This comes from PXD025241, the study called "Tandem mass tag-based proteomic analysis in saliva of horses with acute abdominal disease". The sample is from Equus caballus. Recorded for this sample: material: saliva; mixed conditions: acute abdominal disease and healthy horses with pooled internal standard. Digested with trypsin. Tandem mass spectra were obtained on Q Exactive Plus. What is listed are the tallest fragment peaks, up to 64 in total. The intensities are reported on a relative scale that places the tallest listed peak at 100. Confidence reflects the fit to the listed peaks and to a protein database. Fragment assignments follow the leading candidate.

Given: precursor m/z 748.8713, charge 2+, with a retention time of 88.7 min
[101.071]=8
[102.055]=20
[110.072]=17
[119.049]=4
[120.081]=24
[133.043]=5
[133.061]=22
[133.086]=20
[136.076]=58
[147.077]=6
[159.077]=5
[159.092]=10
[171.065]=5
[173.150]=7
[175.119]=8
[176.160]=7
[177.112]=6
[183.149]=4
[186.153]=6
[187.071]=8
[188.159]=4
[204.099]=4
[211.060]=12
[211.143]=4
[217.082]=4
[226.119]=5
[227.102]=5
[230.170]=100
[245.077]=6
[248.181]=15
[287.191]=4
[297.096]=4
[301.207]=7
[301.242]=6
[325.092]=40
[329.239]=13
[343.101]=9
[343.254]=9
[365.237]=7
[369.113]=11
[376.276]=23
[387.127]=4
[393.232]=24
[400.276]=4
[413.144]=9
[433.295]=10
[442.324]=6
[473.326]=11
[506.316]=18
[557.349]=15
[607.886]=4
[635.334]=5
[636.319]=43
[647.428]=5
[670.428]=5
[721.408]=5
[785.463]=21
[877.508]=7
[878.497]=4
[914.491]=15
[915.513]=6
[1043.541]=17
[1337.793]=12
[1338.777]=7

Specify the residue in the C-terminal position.
Asparagine (N)

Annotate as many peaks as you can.
230.170: whole tag; 136.076: immonium Y; 133.061: y1; 785.463: b5; 102.055: immonium E; 1043.541: b7; 914.491: b6; 557.349: b3; 329.239: b1; 187.071: y2-17; 301.242: a1; 442.324: b2; 670.428: b4; 204.099: y2

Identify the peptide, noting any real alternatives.
[TMT6plex]-VIDLDEEYSAN (0.99)

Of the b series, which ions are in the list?
b1, b2, b3, b4, b5, b6 and b7.

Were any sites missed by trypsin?
There are none.